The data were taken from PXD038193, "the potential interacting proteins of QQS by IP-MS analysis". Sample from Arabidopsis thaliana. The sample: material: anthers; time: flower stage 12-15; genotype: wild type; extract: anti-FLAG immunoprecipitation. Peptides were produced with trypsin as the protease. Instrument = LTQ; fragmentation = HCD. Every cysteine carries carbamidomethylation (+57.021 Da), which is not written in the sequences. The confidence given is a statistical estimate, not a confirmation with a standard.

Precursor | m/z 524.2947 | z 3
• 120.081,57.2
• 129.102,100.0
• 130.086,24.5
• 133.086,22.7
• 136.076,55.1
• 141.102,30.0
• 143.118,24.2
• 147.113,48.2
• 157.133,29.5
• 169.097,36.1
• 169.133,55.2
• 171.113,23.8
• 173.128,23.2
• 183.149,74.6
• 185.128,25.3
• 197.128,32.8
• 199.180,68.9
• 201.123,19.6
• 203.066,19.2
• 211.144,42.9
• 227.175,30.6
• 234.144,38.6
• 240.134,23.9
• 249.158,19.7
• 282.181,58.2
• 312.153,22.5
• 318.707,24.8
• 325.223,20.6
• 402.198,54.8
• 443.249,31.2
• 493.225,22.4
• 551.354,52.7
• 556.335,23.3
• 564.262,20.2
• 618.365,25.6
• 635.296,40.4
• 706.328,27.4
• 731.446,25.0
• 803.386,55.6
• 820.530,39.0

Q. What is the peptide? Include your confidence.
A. LLDTILVPAAASGDSK, confident, 99%

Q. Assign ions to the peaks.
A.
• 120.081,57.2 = ?
• 129.102,100.0 = y1-H2O
• 130.086,24.5 = y1-NH3
• 133.086,22.7 = ?
• 136.076,55.1 = ?
• 141.102,30.0 = ?
• 143.118,24.2 = ?
• 147.113,48.2 = y1
• 157.133,29.5 = ?
• 169.097,36.1 = ?
• 169.133,55.2 = ?
• 171.113,23.8 = ?
• 173.128,23.2 = ?
• 183.149,74.6 = ?
• 185.128,25.3 = ?
• 197.128,32.8 = ?
• 199.180,68.9 = a2
• 201.123,19.6 = ?
• 203.066,19.2 = ?
• 211.144,42.9 = ?
• 227.175,30.6 = b2
• 234.144,38.6 = y2
• 240.134,23.9 = internal PAA
• 249.158,19.7 = ?
• 282.181,58.2 = ?
• 312.153,22.5 = ?
• 318.707,24.8 = ?
• 325.223,20.6 = ?
• 402.198,54.8 = y9²⁺
• 443.249,31.2 = b4
• 493.225,22.4 = y5
• 551.354,52.7 = ?
• 556.335,23.3 = b5
• 564.262,20.2 = y6
• 618.365,25.6 = ?
• 635.296,40.4 = y7
• 706.328,27.4 = ?
• 731.446,25.0 = ?
• 803.386,55.6 = y9
• 820.530,39.0 = ?

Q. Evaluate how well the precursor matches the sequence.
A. Since the calculated m/z is 524.2944, the error works out to +0.6 ppm.

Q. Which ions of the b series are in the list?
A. b2, b4 and b5.